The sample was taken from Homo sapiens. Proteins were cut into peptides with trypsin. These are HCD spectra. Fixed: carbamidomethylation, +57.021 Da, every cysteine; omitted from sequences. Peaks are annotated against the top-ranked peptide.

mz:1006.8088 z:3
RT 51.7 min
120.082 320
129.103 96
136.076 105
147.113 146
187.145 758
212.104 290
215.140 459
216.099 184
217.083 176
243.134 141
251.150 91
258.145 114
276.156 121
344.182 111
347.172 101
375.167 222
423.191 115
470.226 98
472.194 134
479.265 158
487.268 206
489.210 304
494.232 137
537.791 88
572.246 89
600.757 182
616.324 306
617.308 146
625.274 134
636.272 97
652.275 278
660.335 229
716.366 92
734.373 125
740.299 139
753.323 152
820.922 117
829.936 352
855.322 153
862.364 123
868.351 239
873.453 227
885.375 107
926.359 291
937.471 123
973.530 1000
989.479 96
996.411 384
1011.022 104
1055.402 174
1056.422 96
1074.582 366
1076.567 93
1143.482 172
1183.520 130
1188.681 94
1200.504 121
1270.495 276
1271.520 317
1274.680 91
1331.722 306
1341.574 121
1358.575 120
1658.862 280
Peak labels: {"120.082": "imm. F", "129.103": "y1-H2O", "136.076": "imm. Y", "147.113": "y1", "216.099": "internal GAS", "258.145": "internal GSL", "479.265": "y4", "487.268": "y8(2+)", "537.791": "y9(2+)", "616.324": "y5", "820.922": "y15-H2O(2+)", "829.936": "y15(2+)", "873.453": "y16(2+)", "937.471": "y18(2+)", "973.530": "y8", "1011.022": "y19(2+)", "1074.582": "y9", "1274.680": "y11", "1331.722": "y12", "1658.862": "y15"}
Sequences that fit:
1. [Acetyl]-NGYNYTDQFGASPTEGSLTPFIHNAFK | 0.90
Formula: C137H192N34O44
Monoisotopic mass: 3017.3832 Da
Error: +7.1 ppm
Share of listed intensity explained: 37%
From protein: DNA ligase 4 (LIG4, P49917)
Residues: 294-320
Taxon: Homo sapiens
Stretches of unproven order: N1-Q8, G10-A11, P13-E15, S17-L18, P20-I22, N24-F26